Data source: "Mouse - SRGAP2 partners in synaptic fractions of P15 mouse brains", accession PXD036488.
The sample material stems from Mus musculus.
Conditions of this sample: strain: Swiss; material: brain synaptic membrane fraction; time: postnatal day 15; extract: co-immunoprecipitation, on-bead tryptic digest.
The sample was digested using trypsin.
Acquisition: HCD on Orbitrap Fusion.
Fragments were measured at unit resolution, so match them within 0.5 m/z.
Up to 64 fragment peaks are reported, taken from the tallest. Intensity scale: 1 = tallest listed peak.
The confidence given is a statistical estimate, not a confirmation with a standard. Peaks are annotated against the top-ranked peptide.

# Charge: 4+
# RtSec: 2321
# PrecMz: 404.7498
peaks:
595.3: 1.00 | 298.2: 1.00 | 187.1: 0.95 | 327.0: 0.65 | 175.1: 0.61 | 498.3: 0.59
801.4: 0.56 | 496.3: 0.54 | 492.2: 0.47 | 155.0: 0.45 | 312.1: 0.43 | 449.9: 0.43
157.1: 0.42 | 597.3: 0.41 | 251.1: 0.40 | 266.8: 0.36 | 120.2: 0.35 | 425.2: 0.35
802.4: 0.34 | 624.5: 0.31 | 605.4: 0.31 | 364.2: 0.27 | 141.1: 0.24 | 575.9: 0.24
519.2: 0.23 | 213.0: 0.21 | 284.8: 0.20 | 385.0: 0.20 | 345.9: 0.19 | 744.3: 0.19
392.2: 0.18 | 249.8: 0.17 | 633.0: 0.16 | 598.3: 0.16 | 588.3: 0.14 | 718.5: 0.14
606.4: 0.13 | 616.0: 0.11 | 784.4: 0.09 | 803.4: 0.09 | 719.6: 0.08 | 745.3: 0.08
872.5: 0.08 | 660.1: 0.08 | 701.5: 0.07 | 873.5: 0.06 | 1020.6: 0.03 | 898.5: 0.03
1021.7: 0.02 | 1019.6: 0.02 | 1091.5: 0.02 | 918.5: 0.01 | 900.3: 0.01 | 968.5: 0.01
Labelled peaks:
175.1	y1+ +R
312.1	y2+ +H
425.2	y3+ +L
496.3	y4+ +A
597.3	y5+ +T
801.4	y7+ +GF
898.5	y8+ +P
449.9	y8++
492.2	b4+
605.4	b5+ +L
718.5	b6+ +I
872.5	b8+ +PG
1019.6	b9+ +F
157.1	y1-H2O+
784.4	y7-NH3+
588.3	b5-NH3+
701.5	b6-NH3+
744.3	y6+ or y13++
120.2	immonium F
598.3	y5+ M+1
606.4	b5+ M+1
719.6	b6+ M+1
802.4	y7+ M+1
Potential peptides:
* KLIHLIPGFTALHR 0.99
Molecular formula: C77H126N22O16
Calculated monoisotopic mass: 1614.9722 Da
Mass error: -1.3 ppm
Explained intensity: 43%
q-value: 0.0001
Source protein: Kinase suppressor of Ras 2 (Ksr2, Q3UVC0)
Residues: 298-311
Order taken from the database: K1-H4